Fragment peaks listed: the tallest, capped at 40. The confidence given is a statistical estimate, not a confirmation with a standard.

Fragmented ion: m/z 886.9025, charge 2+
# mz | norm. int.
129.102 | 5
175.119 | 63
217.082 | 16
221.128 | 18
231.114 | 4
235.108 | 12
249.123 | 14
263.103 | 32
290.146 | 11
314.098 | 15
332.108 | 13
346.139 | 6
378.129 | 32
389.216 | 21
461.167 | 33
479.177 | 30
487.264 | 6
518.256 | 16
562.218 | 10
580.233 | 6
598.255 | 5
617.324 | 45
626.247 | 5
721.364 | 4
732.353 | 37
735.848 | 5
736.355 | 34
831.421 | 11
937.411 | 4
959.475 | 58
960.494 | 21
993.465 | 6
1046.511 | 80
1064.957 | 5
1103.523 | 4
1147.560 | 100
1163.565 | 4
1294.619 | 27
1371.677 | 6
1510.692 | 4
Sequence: FDDTFTSAGVDVEVDR (confidence 99%)
Mods: none | Chemical formula: C76H113N19O30 | Explained intensity: 85% | Cleavages seen: 13 of 15 | Protein: Flagellar motor protein (MXAN_4440, Q1D412) | Residues: 834-849 | Protein's organism: Myxococcus xanthus | Measured neutral mass: 1771.790 Da
Peak annotations: y1 = 175.12, int. DT = 217.08, int. TF-CO = 221.13, int. TF-H2O = 231.11, a2 = 235.11, int. TF = 249.12, b2 = 263.10, y2 = 290.15, int. DDT-H2O = 314.10, int. DDT = 332.11, b3 = 378.13, y3 = 389.22, b4-H2O = 461.17, b4 = 479.18, y4 = 518.26, a5 = 598.26, y5 = 617.32, b5 = 626.25, y6 = 732.35, y7 = 831.42, y9 = 959.48, y10 = 1046.51, y11 = 1147.56, y12 = 1294.62, y14 = 1510.69

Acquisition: The sample analysed here came from Myxococcus xanthus DK 1622. Sample details: strain: DK1622 derivative. The digesting enzyme was trypsin. Recorded on Q Exactive.